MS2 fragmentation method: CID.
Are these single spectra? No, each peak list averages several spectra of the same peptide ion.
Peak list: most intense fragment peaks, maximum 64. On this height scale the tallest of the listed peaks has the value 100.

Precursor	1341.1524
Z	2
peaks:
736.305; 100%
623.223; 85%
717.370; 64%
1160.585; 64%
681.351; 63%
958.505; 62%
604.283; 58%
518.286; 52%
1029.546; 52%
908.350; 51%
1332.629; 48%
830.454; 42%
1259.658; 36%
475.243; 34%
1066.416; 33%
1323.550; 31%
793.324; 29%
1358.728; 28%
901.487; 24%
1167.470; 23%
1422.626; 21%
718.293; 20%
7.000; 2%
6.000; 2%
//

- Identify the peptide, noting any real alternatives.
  {"SQDYEIGDGTTGVVVMAGALLEQAEK": "99%"}

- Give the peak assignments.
  475.243 [y4], 604.283 [y5], 623.223 [b5], 717.370 [y6], 718.293 [b6-H2O], 736.305 [b6], 793.324 [b7], 830.454 [y7], 901.487 [y8], 908.350 [b8], 958.505 [y9], 1029.546 [y10], 1066.416 [b10], 1160.585 [y11], 1167.470 [b11], 1259.658 [y12], 1323.550 [b13], 1332.629 [prec-NH3^2], 1358.728 [y13], 1422.626 [b14]

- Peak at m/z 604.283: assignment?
  The ion at m/z 604.283 is y5, corresponding to the last 5 residues (EQAEK), charge 1+.

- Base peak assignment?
  m/z 736.305 is assigned as b6, that is, the first 6 residues (SQDYEI), charge 1+.